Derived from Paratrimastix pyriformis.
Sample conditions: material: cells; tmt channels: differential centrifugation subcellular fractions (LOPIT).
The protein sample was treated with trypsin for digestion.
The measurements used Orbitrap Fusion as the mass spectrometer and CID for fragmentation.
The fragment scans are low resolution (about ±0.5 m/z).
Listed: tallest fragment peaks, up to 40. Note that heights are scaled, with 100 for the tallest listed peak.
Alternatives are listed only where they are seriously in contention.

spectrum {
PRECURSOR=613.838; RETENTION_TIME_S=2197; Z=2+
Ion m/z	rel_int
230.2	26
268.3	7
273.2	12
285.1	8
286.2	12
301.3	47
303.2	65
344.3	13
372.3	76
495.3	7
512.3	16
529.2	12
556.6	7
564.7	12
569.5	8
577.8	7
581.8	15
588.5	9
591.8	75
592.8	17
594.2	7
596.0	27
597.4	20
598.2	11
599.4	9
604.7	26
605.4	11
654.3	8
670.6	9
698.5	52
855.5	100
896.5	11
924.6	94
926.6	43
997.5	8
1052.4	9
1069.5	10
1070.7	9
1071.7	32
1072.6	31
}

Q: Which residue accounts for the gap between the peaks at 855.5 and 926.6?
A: Spacing 71.1 -> alanine (A), residue mass 71.0.

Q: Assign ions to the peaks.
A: {"y2+": 303.2, "y4+": 529.2, "y7+": 855.5, "y8+": 926.6, "b1+": 301.3, "b2+": 372.3, "b4+": 597.4, "b5+": 698.5, "b7+": 924.6, "y2-H2O+": 285.1, "y2-NH3+": 286.2, "y4-NH3+": 512.3, "a1+": 273.2, "a2+": 344.3, "a4+": 569.5, "a7+": 896.5}

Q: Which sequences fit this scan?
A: (+229.16)-AAPQTPEQR
Confidence: 99%